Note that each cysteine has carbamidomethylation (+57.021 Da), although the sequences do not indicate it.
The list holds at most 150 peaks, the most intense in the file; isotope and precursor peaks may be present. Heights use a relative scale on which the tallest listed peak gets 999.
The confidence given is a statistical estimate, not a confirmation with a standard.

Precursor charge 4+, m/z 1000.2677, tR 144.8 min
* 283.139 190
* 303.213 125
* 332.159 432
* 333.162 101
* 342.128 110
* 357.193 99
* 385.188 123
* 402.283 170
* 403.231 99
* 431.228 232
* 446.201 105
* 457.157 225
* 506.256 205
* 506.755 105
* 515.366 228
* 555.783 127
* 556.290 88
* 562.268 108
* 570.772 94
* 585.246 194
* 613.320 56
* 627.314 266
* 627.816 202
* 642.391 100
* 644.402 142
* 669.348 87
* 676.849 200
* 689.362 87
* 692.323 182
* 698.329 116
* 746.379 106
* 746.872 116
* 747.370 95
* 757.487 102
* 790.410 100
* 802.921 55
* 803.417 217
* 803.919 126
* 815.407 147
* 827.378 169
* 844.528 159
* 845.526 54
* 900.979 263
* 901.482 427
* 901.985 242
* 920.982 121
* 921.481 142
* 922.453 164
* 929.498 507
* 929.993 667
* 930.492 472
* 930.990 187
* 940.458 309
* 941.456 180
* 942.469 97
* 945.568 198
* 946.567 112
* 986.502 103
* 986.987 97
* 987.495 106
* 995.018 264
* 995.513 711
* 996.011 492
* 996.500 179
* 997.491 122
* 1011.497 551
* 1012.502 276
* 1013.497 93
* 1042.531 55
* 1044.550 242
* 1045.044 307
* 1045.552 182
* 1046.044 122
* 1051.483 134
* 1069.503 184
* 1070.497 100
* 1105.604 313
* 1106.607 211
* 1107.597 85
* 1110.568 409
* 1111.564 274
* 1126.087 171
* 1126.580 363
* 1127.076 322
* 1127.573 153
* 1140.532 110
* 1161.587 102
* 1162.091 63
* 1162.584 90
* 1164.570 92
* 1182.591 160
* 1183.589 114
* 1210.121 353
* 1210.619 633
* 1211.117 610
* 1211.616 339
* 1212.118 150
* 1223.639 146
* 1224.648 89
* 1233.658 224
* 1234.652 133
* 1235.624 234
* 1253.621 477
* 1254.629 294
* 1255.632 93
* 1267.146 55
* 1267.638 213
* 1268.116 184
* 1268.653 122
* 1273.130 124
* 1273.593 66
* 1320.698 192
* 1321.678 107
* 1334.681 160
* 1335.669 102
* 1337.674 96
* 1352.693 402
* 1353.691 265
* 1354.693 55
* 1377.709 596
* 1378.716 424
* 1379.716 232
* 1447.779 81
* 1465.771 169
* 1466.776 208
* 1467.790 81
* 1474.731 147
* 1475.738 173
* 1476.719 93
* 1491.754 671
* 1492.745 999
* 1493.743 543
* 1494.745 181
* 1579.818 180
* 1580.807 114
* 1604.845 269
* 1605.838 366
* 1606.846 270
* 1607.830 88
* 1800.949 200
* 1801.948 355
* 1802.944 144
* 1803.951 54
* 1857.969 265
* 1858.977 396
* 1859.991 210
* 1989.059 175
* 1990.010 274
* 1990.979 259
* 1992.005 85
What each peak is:
y2 +KR 303.213
y3 +V 402.283
y4 +I 515.366
y5 +E 644.402
y6 +L 757.487
y7 +S 844.528
y8 +T 945.568
y9 +C 1105.604
y10 +Q 1233.658
y11 +S 1320.698
y12 +G 1377.709
y12 2+ 689.362
y13 +N 1491.754
y13 2+ 746.379
y14 +I 1604.845
y14 2+ 802.921
y16 +PV 1800.949
y16 2+ 900.979
y17 +G 1857.969
y17 2+ 929.498
y18 2+ +M 995.018
y19 2+ +V 1044.550
y20 2+ +Y 1126.087
y21 2+ +A 1161.587
y22 2+ +P 1210.121
y23 2+ +N 1267.146
b7 827.378
b8 +I 940.458
b9 +E 1069.503
b10 +L 1182.591
b11 +A 1253.621
b11 2+ 627.314
b12 +V 1352.693
b12 2+ 676.849
b13 +I 1465.771
b14 +N 1579.818
b14 2+ 790.410
y13-NH3 1474.731
y17-NH3 2+ 920.982
y18-NH3 2+ 986.502
b8-H2O 922.453
b9-H2O 1051.483
b10-H2O 1164.570
b11-H2O 1235.624
b12-H2O 1334.681
b13-H2O 1447.779
b18-H2O 2+ 996.500
NPA internal 283.139
PAY internal 332.159
PDE internal 342.128
VMGP internal 385.188
PAYV internal 431.228
NPAY internal 446.201
PDED internal 457.157
PAYVM internal 562.268
PDEDK internal 585.246
PDEDKI internal 698.329
PAY internal isotope 333.162
b11 2+ isotope 627.816
y7 isotope 845.526
y16 2+ isotope 901.482
y16 2+ 2nd isotope 901.985
y17-NH3 2+ isotope 921.481
y17 2+ isotope 929.993
y17 2+ 2nd isotope 930.492
y17 2+ 3rd isotope 930.990
b8 isotope 941.456
y8 isotope 946.567
y19 2+ isotope 1045.044
y19 2+ 2nd isotope 1045.552
y19 2+ 3rd isotope 1046.044
b9 isotope 1070.497
y9 isotope 1106.607
y20 2+ isotope 1126.580
y20 2+ 2nd isotope 1127.076
y20 2+ 3rd isotope 1127.573
y21 2+ isotope 1162.091
y21 2+ 2nd isotope 1162.584
b10 isotope 1183.589
y22 2+ isotope 1210.619
y22 2+ 2nd isotope 1211.117
y22 2+ 3rd isotope 1211.616
y10 isotope 1234.652
b11 isotope 1254.629
b11 2nd isotope 1255.632
b12 isotope 1353.691
b12 2nd isotope 1354.693
y12 isotope 1378.716
y12 2nd isotope 1379.716
b13 isotope 1466.776
b13 2nd isotope 1467.790
y13-NH3 isotope 1475.738
y13 isotope 1492.745
y13 2nd isotope 1493.743
y13 3rd isotope 1494.745
y14 isotope 1605.838
y14 2nd isotope 1606.846
y16 isotope 1801.948
y16 2nd isotope 1802.944
y16 3rd isotope 1803.951
y17 isotope 1858.977
y17 2nd isotope 1859.991
What it could be:
- ELPDEDKIELAVINPAYVMGPVINGSQCTSLEIVKR	0.99
PTMs: only the fixed ones
Elemental formula: C175H289N45O57S2
Calculated monoisotopic mass: 3997.0540 Da
Mass error: -3.1 ppm
Share of listed intensity explained: 75%
Bond coverage: 27 of 35
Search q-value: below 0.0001
Protein: NAD-dependent epimerase/dehydratase domain-containing protein (MEDL_32712, A0A8S3SEA7)
Organism: Mytilus edulis

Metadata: The analysed material came from Mytilus edulis. Conditions of this sample: material: digestive gland mitochondria; extract: phosphoprotein enrichment; treatment: hypoxia-reoxygenation (10 min anoxia, 15 min reoxygenation). Digestion: trypsin. Analysis was carried out on Q Exactive.